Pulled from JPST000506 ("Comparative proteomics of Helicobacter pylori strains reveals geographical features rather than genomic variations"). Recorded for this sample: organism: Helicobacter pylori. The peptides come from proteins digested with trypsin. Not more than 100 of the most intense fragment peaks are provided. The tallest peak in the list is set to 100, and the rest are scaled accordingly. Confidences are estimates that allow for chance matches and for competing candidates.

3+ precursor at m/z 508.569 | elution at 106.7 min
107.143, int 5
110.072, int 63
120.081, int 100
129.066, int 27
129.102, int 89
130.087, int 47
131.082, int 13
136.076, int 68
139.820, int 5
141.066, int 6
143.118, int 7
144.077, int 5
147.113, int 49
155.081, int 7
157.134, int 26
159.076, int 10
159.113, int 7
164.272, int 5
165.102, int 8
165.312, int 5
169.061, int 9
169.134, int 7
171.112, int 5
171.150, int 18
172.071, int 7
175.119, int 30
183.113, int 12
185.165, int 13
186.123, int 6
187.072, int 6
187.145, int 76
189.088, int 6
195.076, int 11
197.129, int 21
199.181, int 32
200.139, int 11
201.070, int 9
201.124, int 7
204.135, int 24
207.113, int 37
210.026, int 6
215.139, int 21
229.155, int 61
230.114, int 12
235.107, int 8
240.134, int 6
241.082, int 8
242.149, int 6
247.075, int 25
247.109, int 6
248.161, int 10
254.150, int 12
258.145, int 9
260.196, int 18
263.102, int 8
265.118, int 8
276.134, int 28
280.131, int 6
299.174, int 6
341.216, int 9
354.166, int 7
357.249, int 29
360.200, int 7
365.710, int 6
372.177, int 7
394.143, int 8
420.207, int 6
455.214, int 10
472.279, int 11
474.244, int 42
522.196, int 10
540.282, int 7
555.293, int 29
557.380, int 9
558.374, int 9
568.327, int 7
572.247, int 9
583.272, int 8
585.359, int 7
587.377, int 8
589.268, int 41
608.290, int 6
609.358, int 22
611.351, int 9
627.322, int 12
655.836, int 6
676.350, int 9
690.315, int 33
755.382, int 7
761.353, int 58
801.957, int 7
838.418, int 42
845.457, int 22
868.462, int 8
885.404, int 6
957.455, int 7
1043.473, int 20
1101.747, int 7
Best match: MDFQLQATDNNAR 0.99
Modifications: none
Theoretical neutral mass: 1522.6834 Da
Share of listed intensity explained: 21%
Backbone bonds with an ion: 9 of 12
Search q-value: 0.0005
Protein match: Queuine tRNA-ribosyltransferase (tgt, O08314)
Fragment assignments: 175.119 is y1 | 360.200 is y3 | 474.244 is y4 | 589.268 is y5 | 690.315 is y6 | 761.353 is y7 | 247.075 is b2 | 394.143 is b3 | 522.196 is b4 | 572.247 is y5-NH3 | 372.177 is y7-H2O 2+ | 120.081 is imm(F)